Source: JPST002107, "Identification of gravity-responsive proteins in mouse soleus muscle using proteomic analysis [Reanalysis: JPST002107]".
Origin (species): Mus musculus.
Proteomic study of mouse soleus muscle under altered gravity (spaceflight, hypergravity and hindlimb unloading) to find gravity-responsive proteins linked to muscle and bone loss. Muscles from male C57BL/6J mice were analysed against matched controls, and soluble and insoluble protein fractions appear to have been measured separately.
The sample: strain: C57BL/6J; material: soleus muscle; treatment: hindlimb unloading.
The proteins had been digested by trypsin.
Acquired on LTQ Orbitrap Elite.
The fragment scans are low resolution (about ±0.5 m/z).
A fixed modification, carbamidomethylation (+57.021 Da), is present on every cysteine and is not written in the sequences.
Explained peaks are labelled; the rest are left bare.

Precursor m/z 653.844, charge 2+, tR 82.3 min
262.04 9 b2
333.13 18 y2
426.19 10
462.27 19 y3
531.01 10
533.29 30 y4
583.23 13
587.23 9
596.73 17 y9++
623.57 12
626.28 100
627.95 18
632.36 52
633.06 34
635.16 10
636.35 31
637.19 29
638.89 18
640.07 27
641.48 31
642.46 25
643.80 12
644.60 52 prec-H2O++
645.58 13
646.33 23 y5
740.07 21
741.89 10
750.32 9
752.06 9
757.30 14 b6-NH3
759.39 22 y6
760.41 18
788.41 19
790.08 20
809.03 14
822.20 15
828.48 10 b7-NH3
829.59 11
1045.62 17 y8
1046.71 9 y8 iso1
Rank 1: NFDK(carb)ILAEWK [90%]
Calculated monoisotopic mass: 1305.6717 Da; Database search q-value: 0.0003